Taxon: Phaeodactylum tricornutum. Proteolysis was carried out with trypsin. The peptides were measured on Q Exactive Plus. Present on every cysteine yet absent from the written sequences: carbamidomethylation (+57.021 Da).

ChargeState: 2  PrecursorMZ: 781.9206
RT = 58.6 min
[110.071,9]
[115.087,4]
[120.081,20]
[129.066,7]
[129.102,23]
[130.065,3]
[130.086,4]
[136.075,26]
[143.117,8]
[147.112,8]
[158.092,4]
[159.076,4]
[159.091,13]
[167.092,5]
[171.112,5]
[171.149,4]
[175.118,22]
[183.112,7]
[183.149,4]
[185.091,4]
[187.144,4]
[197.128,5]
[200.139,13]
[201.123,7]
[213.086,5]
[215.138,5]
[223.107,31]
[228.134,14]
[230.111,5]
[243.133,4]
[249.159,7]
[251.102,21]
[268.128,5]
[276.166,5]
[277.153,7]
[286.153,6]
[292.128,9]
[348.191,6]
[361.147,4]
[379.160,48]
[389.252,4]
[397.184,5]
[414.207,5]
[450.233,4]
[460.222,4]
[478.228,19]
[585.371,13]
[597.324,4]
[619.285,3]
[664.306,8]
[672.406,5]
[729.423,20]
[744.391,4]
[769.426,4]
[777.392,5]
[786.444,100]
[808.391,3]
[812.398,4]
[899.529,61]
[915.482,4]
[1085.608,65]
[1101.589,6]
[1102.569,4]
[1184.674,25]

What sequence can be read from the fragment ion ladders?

The precursor m/z of 781.9206 at charge 2+ translates to a neutral mass of 1561.827 Da.

Start at 19.018 (water plus a proton) and follow the y series from the C-terminus:
y1 175.118: +156.100 = R
y2 276.166: +101.048 = T
y3 389.252: +113.086 = L/I
y5 585.371: +196.119 = perhaps P + V (order unknown)
y6 672.406: +87.035 = S
y7 729.423: +57.017 = G
y8 786.444: +57.021 = G
y9 899.529: +113.085 = L/I
y10 1085.608: +186.079 = W
y11 1184.674: +99.066 = V
From: last y ion; to: whole peptide (MH+); difference: 378.16 = residues not identified by this step

b-ion series, N-terminus onward, starting at 1.007 (a proton):
b2 251.102: +250.095 = perhaps S + Y (order unknown)
b3 379.160: +128.058 = Q
b4 478.228: +99.068 = V
b5 664.306: +186.078 = W
b6 777.392: +113.086 = L/I

The steps fix <gap 250.095>QVWLGGS<gap 196.119>LTR, where a mass stands for residues that they leave open. I and L are not distinguished.

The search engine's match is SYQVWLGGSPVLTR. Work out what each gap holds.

- SY: calculated 250.095, observed 250.095
- PV: calculated 196.121, observed 196.119
Total: 1561.825 Da calculated, 1561.827 Da from the precursor.

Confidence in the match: firm, 99%
Peak identities:
786.44,y8
1085.61,y10
899.53,y9
379.16,b3
223.11,a2
136.08,Y immonium
1184.67,y11
175.12,y1
251.10,b2
729.42,y7
478.23,b4
228.13,internal QV
159.09,W immonium
200.14,internal QV-28
585.37,y5
292.13,internal YQ
143.12,internal LG-28
664.31,b5
286.15,internal VW
672.41,y6
276.17,y2
171.11,internal LG
197.13,internal PV
777.39,b6
215.14,internal LT
185.09,internal SP
460.22,b4-18
187.14,internal LT-28
361.15,b3-18
158.09,y1-17
450.23,a4
389.25,y3